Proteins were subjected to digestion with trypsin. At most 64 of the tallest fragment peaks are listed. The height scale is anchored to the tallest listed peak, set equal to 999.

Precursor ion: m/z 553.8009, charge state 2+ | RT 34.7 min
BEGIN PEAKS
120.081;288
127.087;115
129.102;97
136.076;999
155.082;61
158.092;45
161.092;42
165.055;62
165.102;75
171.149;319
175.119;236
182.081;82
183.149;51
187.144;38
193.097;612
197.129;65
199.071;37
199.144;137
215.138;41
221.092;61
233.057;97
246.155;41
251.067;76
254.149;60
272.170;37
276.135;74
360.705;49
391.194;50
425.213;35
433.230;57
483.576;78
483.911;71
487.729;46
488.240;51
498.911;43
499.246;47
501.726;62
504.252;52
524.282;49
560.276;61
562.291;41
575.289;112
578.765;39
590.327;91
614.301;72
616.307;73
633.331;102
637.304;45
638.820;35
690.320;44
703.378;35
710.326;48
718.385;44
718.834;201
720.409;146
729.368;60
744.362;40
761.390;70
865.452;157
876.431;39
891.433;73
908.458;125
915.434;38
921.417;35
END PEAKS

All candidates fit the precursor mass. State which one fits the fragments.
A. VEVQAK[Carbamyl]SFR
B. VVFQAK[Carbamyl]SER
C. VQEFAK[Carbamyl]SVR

It's B: VVFQAK[Carbamyl]SER.

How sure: 0.90
Peaks accounted for: 120.081 (imm F); 158.092 (y1-NH3); 171.149 (a2); 175.119 (y1); 199.144 (b2); 391.194 (y3); 562.291 (y4); 616.307 (y5-NH3); 633.331 (y5); 744.362 (y6-NH3); 761.390 (y6); 891.433 (y7-NH3); 908.458 (y7)